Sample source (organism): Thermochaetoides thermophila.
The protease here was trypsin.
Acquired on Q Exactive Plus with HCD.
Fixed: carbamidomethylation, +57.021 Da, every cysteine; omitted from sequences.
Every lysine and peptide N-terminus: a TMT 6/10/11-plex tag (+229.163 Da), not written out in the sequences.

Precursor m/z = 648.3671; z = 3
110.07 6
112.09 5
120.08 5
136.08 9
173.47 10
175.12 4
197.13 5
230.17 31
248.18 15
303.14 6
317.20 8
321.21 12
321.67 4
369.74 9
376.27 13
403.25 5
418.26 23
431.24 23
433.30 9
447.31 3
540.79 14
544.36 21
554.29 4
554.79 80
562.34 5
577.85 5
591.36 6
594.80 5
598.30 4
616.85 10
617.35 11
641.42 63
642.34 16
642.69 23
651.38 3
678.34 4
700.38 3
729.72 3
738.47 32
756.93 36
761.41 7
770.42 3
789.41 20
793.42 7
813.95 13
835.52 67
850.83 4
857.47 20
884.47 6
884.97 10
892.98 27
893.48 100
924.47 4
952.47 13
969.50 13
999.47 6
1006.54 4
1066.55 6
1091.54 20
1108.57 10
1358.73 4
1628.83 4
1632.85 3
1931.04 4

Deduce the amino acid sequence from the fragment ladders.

In neutral form, the 3+ precursor at m/z 648.3671 has a mass of 1942.079 Da.

y series | from C-terminus | start H2O + H+ (19.018):
y1 376.27: +357.25 = K(+229.16)
y2 447.31: +71.04 = A
y3 544.36: +97.05 = P
y4 641.42: +97.06 = P
y5 738.47: +97.05 = P
y6 835.52: +97.05 = P
Delta (MH+ - last y): 1107.57 = residues left unassigned

Here is the b series, read from the N-terminus and starting from a proton (1.007):
b1 317.20: +316.19 = S with the terminal +229.16
b2 431.24: +114.04 = N
b4 642.34: +211.10 = possibly N + P (order not shown)
b5 789.41: +147.07 = F
b6 952.47: +163.06 = Y
b7 1108.57: +156.10 = R

From these steps alone: SN<211.10>FYRPPPPAK.

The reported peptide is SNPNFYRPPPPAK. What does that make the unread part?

PN weighs 211.096, for the gap of 211.10.
Its calculated mass is 1942.083 Da, and the precursor gives 1942.079.

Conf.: 99%
Assignments: y1 at 376.27, y2 at 447.31, y3 at 544.36, y4 at 641.42, y4^2+ at 321.21, y5 at 738.47, y5^2+ at 369.74, y6 at 835.52, y6^2+ at 418.26, y8^2+ at 577.85, y9^2+ at 651.38, y11^2+ at 756.93, y12^2+ at 813.95, b1 at 317.20, b2 at 431.24, b4 at 642.34, b5 at 789.41, b6 at 952.47, b7 at 1108.57, b7^2+ at 554.79, b7-NH3 at 1091.54, b8-NH3^2+ at 594.80, a2 at 403.25, a5 at 761.41, a6 at 924.47, parent-NH3^3+ at 642.69, int PNFYR at 678.34, R-NH3 immonium at 112.09, F immonium at 120.08, Y immonium at 136.08, whole tag at 230.17